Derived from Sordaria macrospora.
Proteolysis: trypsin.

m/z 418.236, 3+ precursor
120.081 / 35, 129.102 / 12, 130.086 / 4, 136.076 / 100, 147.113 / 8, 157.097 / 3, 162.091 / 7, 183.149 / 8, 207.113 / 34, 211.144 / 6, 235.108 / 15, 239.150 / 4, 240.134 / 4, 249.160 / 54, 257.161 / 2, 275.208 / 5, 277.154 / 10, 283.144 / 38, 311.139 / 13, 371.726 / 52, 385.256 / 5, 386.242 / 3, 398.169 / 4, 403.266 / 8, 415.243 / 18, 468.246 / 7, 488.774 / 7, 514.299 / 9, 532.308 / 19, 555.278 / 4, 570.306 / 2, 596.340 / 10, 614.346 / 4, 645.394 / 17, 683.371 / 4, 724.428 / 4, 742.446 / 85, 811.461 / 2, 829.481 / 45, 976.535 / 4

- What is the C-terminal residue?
  Lysine, symbol K.

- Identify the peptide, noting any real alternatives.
  LYFSPLEQKK - high, 99%

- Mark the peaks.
  120.081 = F immonium | 129.102 = y1-H2O | 130.086 = y1-NH3 | 136.076 = Y immonium | 147.113 = y1 | 183.149 = internal PL-CO | 207.113 = internal FS-CO | 211.144 = internal PL | 235.108 = internal FS | 249.160 = a2 | 257.161 = internal QK | 275.208 = y2 | 277.154 = b2 | 283.144 = internal YF-CO | 311.139 = internal YF | 371.726 = y6 2+ | 385.256 = y3-H2O | 386.242 = y3-NH3 | 398.169 = internal YFS | 403.266 = y3 | 415.243 = y7 2+ | 468.246 = internal PLEQ | 488.774 = y8 2+ | 514.299 = y4-H2O | 532.308 = y4 | 570.306 = y9 2+ | 596.340 = internal PLEQK | 645.394 = y5 | 724.428 = y6-H2O | 742.446 = y6 | 811.461 = y7-H2O | 829.481 = y7

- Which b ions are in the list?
  b2.

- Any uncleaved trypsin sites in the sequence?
  1, namely after K9.